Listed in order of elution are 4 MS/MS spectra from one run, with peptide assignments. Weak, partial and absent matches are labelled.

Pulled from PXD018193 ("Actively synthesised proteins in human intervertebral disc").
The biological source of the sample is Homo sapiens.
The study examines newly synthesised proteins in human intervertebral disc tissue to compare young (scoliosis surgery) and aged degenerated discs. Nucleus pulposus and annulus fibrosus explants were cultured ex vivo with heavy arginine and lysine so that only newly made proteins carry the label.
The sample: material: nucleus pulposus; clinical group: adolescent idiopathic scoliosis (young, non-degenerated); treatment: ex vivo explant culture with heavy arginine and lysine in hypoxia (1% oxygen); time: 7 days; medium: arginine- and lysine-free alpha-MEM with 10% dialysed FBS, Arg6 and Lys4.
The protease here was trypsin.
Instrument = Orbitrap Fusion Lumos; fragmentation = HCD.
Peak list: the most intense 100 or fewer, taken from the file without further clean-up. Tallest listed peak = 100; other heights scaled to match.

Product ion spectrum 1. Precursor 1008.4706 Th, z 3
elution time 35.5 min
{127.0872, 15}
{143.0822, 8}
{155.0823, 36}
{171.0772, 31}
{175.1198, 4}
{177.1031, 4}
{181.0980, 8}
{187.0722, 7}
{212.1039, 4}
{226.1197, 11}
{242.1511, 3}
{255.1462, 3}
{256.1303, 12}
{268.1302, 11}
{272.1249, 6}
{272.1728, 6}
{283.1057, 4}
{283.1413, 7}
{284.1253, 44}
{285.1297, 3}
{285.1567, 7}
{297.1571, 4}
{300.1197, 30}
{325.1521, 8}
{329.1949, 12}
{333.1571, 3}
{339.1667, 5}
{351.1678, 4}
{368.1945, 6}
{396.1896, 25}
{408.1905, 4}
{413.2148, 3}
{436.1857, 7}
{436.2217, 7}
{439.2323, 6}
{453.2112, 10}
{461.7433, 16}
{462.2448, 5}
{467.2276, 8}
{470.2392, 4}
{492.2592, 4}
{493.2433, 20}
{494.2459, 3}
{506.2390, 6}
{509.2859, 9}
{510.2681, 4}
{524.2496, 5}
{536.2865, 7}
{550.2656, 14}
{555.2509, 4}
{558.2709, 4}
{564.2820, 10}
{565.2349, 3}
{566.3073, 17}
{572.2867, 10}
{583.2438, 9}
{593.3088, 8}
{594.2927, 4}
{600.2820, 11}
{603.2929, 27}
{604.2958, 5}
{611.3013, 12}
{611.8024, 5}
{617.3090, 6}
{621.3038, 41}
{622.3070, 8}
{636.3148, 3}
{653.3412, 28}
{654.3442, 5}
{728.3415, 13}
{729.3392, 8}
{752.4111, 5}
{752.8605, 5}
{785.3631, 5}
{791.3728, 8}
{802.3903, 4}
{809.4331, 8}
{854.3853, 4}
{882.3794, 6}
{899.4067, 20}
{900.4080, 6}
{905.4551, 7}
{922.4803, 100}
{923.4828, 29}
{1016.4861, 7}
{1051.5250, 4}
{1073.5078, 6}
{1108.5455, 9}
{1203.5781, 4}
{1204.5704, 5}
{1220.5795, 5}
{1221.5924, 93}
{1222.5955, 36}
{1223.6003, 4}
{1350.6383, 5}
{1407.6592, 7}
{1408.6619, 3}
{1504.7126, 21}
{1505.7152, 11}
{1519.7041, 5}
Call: GPP(ox)GPAGAPGPQGFQGNPGEPGEPGVSGPMGPR [unlikely, 30%]; alternatively GP(ox)PGPAGAPGPQGFQGNPGEPGEPGVSGPMGPR [unlikely, 5%]
The doubt is over which residue is modified.
Annotation for the first candidate:
175.1198,y1
272.1728,y2
329.1949,y3
155.0823,b2
268.1302,b3
325.1521,b4
493.2433,b6
550.2656,b7
621.3038,b8
1204.5704,b14
255.1462,y2-NH3
1220.5795,y13-NH3
603.2929,b8-H2O
127.0872,a2
297.1571,a4
593.3088,a8
226.1197,int. GPA
283.1413,int. GPQ
284.1253,int. PGE
333.1571,int. QGF
339.1667,int. P(ox)GPA
396.1896,int. P(ox)GPAG
436.2217,int. PP(ox)GPA
467.2276,int. P(ox)GPAGA
558.2709,int. PQGFQ
285.1297,int. PGE M+1
494.2459,b6 M+1
604.2958,b8-H2O M+1
622.3070,b8 M+1

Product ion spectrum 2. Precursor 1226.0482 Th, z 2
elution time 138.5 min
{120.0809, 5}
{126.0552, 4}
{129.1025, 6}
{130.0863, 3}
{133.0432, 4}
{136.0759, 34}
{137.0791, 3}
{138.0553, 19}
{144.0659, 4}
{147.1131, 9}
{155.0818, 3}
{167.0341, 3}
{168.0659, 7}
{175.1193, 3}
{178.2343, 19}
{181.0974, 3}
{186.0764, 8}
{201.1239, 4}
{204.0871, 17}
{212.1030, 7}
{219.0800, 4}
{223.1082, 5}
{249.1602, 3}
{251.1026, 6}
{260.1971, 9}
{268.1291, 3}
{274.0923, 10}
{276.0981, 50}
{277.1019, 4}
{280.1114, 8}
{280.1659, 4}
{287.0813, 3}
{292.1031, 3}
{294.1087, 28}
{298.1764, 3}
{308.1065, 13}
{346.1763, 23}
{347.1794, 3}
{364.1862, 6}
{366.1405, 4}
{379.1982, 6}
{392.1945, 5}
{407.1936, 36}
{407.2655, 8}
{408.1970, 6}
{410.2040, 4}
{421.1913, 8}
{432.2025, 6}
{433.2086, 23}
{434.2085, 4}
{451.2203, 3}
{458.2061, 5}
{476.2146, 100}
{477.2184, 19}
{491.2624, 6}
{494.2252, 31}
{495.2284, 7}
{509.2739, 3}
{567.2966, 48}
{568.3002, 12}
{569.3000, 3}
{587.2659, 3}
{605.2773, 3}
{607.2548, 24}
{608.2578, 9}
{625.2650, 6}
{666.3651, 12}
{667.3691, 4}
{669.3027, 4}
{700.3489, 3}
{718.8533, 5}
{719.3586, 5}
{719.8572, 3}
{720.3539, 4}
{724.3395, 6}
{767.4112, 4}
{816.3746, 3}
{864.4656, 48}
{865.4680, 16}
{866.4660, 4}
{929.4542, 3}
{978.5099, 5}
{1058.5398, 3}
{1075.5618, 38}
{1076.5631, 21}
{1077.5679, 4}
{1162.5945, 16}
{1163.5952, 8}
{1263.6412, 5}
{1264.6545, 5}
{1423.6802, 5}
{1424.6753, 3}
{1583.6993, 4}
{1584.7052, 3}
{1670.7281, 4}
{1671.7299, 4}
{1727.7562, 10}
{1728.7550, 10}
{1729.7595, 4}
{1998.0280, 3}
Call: (carb)-SYLSMVGSC(cam)C(cam)TSPNPTVC(cam)FLK [probable, 90%]
Intensity explained: 80%; Cleavages seen: 19 of 20; Source protein: Vitamin D-binding protein (GC, Q3MHN5)
Annotation:
147.1131,y1
260.1971,y2
407.2655,y3
567.2966,y4
666.3651,y5
767.4112,y6
864.4656,y7
978.5099,y8
1075.5618,y9
1162.5945,y10
1263.6412,y11
1423.6802,y12
1583.6993,y13
1670.7281,y14
1727.7562,y15
294.1087,b2
407.1936,b3
494.2252,b4
625.2650,b5
724.3395,b6
129.1025,y1-H2O
130.0863,y1-NH3
1058.5398,y9-NH3
276.0981,b2-H2O
476.2146,b4-H2O
607.2548,b5-H2O
379.1982,a3
201.1239,int. LS
212.1030,int. PN
219.0800,int. SM
280.1114,int. C(cam)F-CO
280.1659,int. PTV-H2O
298.1764,int. PTV
308.1065,int. C(cam)F
346.1763,int. YLS-H2O
364.1862,int. YLS
410.2040,int. PNPT
421.1913,int. C(cam)FL
458.2061,int. PTVC(cam)
495.2284,int. YLSM
509.2739,int. PNPTV
605.2773,int. PTVC(cam)F
669.3027,int. PNPTVC(cam)
120.0809,immonium F
133.0432,immonium C(cam)
136.0759,immonium Y
137.0791,immonium Y M+1
277.1019,b2-H2O M+1
347.1794,int. YLS-H2O M+1
408.1970,b3 M+1
477.2184,b4-H2O M+1
568.3002,y4 M+1
569.3000,y4 M+2
608.2578,b5-H2O M+1
667.3691,y5 M+1
865.4680,y7 M+1
866.4660,y7 M+2
1076.5631,y9 M+1
1077.5679,y9 M+2
1163.5952,y10 M+1
1264.6545,y11 M+1
1424.6753,y12 M+1
1584.7052,y13 M+1
1671.7299,y14 M+1
1728.7550,y15 M+1
1729.7595,y15 M+2

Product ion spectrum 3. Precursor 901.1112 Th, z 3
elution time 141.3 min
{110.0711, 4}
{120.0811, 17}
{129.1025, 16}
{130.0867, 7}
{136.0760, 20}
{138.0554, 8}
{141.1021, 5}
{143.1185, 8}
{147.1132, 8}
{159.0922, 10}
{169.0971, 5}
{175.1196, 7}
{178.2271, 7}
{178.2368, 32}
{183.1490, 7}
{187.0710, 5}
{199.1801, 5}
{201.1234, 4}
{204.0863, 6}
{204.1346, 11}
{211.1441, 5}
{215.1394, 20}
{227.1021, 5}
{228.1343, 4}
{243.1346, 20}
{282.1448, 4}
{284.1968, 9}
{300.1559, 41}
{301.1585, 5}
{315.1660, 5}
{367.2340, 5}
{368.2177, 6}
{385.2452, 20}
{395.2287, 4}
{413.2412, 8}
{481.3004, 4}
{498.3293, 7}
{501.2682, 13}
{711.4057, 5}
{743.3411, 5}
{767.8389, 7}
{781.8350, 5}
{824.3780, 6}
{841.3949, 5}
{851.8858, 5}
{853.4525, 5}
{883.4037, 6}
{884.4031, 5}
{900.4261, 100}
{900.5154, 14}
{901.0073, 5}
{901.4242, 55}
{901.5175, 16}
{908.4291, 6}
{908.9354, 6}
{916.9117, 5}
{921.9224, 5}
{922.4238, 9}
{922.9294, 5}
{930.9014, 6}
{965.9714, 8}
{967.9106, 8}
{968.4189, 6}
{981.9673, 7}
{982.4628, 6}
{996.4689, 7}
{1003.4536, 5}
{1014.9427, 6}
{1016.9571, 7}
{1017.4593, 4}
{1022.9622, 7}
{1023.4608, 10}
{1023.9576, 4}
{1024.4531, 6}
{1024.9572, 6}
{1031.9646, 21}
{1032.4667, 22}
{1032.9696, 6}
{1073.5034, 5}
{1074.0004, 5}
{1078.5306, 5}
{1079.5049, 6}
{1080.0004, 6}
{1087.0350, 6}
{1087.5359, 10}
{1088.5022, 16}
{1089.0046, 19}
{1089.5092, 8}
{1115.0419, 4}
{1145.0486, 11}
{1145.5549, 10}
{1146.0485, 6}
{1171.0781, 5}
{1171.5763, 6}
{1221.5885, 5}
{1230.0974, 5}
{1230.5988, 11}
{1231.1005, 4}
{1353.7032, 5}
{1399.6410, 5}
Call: not identified

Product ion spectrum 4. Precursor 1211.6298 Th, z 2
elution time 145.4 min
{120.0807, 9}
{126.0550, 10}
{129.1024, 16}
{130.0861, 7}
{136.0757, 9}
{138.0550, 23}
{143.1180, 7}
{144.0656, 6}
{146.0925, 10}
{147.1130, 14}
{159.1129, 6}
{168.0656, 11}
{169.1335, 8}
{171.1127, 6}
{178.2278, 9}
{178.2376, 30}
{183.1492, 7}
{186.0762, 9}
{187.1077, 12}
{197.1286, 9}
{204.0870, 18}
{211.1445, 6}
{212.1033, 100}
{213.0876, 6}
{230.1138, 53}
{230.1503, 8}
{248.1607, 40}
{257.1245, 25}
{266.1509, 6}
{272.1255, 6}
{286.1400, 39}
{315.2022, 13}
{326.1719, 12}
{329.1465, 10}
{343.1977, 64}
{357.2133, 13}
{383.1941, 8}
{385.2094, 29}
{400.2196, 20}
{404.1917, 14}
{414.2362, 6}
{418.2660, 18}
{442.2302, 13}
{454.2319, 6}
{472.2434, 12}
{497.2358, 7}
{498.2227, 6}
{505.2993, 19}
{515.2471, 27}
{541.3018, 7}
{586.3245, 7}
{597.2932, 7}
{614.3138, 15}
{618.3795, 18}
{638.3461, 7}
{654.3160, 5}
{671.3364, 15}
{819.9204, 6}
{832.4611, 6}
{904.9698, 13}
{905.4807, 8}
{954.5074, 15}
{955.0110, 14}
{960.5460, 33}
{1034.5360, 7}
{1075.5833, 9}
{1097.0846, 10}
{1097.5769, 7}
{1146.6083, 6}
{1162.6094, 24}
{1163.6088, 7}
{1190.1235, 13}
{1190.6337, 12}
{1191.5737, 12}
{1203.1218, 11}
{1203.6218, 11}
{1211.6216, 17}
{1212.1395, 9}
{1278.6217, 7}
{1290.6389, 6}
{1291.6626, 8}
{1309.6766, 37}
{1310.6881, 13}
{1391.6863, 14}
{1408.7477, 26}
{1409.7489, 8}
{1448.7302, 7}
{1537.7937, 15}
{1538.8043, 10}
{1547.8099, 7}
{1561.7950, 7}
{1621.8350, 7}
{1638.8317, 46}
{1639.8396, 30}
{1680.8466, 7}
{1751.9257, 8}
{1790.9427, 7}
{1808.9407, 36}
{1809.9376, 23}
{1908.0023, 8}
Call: (carb)-SVLGDVGITEVFSDRADLSGITK [probable, 90%]
Intensity explained: 69%; Cleavages seen: 19 of 22; Source protein: Alpha-1-antiproteinase (SERPINA1, P34955)
Annotation:
147.1130,y1
248.1607,y2
418.2660,y4
505.2993,y5
618.3795,y6
960.5460,y9
1075.5833,y10
1162.6094,y11
1309.6766,y12
1408.7477,y13
1537.7937,y14
1638.8317,y15
819.9204,y15++
1751.9257,y16
1808.9407,y17
904.9698,y17++
1908.0023,y18
954.5074,y18++
1097.0846,y21++
1146.6083,y22++
230.1138,b2
343.1977,b3
400.2196,b4
515.2471,b5
614.3138,b6
671.3364,b7
129.1024,y1-H2O
130.0861,y1-NH3
230.1503,y2-H2O
1291.6626,y12-H2O
1790.9427,y17-H2O
212.1033,b2-H2O
497.2358,b5-H2O
315.2022,a3
586.3245,a6
1203.1218,precursor-NH3++
1211.6216,precursor++
143.1180,int. LG-CO
171.1127,int. LG
272.1255,int. GDV
286.1400,int. LGD
329.1465,int. GDVG
385.2094,int. VLGD
120.0807,immonium F
955.0110,y18++ M+1
1097.5769,y21++ M+1
1163.6088,y11 M+1
1203.6218,precursor-NH3++ M+1
1310.6881,y12 M+1
1409.7489,y13 M+1
1538.8043,y14 M+1
1639.8396,y15 M+1
1809.9376,y17 M+1